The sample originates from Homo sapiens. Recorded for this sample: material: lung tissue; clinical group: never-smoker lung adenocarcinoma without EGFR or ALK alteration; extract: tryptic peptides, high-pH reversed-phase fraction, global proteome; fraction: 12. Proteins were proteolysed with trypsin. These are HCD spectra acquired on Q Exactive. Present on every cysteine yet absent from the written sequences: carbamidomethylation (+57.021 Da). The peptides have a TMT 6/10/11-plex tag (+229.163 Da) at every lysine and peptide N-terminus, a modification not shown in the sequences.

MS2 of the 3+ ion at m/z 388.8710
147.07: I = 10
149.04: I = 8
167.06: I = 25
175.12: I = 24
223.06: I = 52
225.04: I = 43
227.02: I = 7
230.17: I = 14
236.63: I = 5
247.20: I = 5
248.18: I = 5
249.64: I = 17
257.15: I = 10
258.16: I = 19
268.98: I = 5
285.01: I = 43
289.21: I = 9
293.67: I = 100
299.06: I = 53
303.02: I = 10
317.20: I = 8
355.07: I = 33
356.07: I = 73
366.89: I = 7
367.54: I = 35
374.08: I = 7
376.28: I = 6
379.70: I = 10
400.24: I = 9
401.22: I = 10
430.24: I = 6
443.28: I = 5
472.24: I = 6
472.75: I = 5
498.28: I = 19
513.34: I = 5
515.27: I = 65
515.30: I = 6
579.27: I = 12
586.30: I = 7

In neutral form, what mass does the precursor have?
Neutral mass: 1163.591 Da; formula: (m/z − 1.00728) × 3.

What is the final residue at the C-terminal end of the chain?
Arginine [R].

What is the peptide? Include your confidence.
SM[+15.9949]DAPSRR - very high

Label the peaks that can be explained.
  175.12 y1
  515.30 y4
  258.16 y4(2+)
  293.67 y5(2+)
  317.20 b1
  579.27 b3
  400.24 y3-18
  401.22 y3-17
  498.28 y4-17
  249.64 y4-17(2+)
  515.27 b3-64
  586.30 b4-64
  289.21 a1
  367.54 precursor-64(3+)
  230.17 tag ion

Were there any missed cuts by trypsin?
1: after R7.

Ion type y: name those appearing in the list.
y1, y4 and y5.